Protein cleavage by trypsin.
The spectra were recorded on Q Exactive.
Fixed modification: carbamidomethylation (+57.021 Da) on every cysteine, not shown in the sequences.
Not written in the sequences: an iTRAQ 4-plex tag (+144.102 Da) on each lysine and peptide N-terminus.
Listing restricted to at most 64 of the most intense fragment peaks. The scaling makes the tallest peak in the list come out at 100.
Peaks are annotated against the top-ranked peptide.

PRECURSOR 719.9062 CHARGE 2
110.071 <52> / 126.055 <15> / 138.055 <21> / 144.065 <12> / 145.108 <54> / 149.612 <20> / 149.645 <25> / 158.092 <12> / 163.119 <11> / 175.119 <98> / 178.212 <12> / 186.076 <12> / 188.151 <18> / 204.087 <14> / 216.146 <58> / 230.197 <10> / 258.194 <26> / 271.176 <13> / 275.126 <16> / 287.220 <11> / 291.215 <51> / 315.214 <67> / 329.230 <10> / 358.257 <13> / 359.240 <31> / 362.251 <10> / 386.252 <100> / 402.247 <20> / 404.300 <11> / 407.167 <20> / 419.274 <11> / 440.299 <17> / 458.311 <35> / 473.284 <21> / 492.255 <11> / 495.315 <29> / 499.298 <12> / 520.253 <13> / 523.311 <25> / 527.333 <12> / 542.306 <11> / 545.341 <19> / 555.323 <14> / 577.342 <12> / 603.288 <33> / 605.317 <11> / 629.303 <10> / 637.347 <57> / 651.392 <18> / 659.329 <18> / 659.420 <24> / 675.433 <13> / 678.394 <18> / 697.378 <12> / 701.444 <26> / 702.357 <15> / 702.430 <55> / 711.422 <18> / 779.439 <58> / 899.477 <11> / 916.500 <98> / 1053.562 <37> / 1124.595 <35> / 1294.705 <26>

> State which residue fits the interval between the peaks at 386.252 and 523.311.
Peak-to-peak difference 137.059; matches histidine (H), residue mass 137.059.

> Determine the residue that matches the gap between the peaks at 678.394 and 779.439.
The observed gap, 101.045, agrees with the residue mass of threonine (T), 101.048.

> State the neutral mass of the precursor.
The calculation (m/z − 1.00728) × 2 returns 1437.798 Da.

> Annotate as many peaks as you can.
175.119,y1 +R
577.342,y5
678.394,y6 +T
779.439,y7 +T
916.500,y8 +H
1053.562,y9 +H
1124.595,y10 +A
216.146,b1 +A
315.214,b2 +V
386.252,b3 +A
523.311,b4 +H
158.092,y1-NH3
271.176,y2-NH3
899.477,y8-NH3
188.151,a1
287.220,a2
358.257,a3
495.315,a4
275.126,internal HH
110.071,H immonium
145.108,cleaved tag

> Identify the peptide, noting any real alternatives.
AVAHHTTAAFIR
ID confidence: 0.99

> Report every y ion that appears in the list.
y1, y5, y6, y7, y8, y9 and y10.

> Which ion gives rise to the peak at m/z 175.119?
m/z 175.119 is assigned as y1, that is, the last residue (R), charge 1+.